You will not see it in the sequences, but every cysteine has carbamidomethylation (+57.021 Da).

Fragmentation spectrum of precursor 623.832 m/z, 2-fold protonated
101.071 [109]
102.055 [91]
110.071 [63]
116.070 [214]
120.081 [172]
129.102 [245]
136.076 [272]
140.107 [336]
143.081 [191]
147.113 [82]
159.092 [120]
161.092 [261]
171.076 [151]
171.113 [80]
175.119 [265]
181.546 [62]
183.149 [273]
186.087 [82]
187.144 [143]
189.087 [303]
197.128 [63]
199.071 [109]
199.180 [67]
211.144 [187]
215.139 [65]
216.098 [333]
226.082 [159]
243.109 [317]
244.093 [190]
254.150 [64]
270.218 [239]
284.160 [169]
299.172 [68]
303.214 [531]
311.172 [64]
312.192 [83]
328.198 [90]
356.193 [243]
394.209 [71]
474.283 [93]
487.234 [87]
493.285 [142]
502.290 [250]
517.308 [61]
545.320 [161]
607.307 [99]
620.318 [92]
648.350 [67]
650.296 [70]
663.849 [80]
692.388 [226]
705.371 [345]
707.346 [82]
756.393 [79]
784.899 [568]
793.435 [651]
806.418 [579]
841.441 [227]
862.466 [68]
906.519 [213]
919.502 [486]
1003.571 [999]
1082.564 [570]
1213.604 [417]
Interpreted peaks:
| m/z | ion |
|---|---|
| 175.119 | y1 |
| 474.283 | y3 |
| 545.320 | y4 |
| 692.388 | y5 |
| 793.435 | y6 |
| 906.519 | y7 |
| 1003.571 | y8 |
| 502.290 | y8^2 |
| 244.093 | b2 |
| 493.285 | y8-H2O^2 |
| 226.082 | b2-H2O |
| 216.098 | a2 |
| 312.192 | int. PLT |
| 102.055 | imm. E |
| 120.081 | imm. F |
| 159.092 | imm. W |
Hits:
- NEPLTFAWLR: high
PTMs: none
Calculated mass: 1245.6506 Da
Intensity explained: 31%
Protein match: ATP-dependent RNA helicase SUPV3L1, mitochondrial (SUPV3L1, Q8IYB8)
Protein positions: 600-609
Taxon: Homo sapiens
Precursor neutral mass: 1245.649 Da

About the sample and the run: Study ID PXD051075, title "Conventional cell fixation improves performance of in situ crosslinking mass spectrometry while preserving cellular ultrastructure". Organisms in this study: Escherichia coli and Homo sapiens. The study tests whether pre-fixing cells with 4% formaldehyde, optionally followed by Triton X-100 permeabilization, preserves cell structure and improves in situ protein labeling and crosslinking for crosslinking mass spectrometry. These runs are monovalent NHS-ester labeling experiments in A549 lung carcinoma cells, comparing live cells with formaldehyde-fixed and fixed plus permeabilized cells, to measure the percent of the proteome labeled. Sample details: strain: A549; material: cells; treatment: 4% formaldehyde fixation; dose: 1 mM labeling reagent; time: 30 min labeling; medium: Ham's F-12K with 10% FBS. Digestion protease: trypsin. Recorded with HCD fragmentation (instrument: Orbitrap Eclipse).